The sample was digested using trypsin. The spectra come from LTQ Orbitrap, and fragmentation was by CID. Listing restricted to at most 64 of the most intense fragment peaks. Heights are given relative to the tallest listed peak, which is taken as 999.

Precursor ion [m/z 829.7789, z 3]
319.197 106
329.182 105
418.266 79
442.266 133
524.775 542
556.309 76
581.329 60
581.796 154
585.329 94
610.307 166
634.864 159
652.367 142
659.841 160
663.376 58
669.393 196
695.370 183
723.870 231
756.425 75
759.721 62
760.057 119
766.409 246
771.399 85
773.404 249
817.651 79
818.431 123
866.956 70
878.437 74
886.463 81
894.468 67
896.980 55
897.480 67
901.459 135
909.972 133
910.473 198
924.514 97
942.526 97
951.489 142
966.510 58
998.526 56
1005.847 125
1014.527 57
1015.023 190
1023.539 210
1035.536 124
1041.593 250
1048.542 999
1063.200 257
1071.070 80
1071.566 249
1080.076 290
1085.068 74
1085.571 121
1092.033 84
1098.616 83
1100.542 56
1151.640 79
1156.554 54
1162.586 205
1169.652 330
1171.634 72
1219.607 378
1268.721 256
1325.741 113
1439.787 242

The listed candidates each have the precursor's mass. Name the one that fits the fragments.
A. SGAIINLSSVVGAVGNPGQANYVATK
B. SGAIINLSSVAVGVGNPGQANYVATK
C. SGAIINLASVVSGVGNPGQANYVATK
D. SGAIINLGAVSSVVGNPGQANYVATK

A; SGAIINLSSVVGAVGNPGQANYVATK. Matched ions (b and y): 32 for A, 29 for B, 26 for C and 26 for D.

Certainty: very strong
Fragment ions: 319.197 [y3+], 329.182 [b4+], 418.266 [y4+], 442.266 [b5+], 524.775 [y10++], 556.309 [b6+], 581.329 [y5+], 581.796 [y11++], 610.307 [y12++], 652.367 [b7-NH3+], 659.841 [y13++], 669.393 [b7+], 695.370 [y6+], 723.870 [y15++], 756.425 [b8+], 766.409 [y7+], 773.404 [y16++], 894.468 [y8+], 901.459 [y19-NH3++], 909.972 [y19++], 910.473 [y19++ iso1], 924.514 [b10-H2O+], 942.526 [b10+], 951.489 [y9+], 966.510 [y20++], 1014.527 [y21-H2O++], 1015.023 [y21-NH3++], 1023.539 [y21++], 1041.593 [b11+], 1048.542 [y10+], 1071.070 [y22-H2O++], 1071.566 [y22-NH3++], 1080.076 [y22++], 1098.616 [b12+], 1151.640 [b13-H2O+], 1162.586 [y11+], 1169.652 [b13+], 1219.607 [y12+], 1268.721 [b14+], 1325.741 [b15+], 1439.787 [b16+]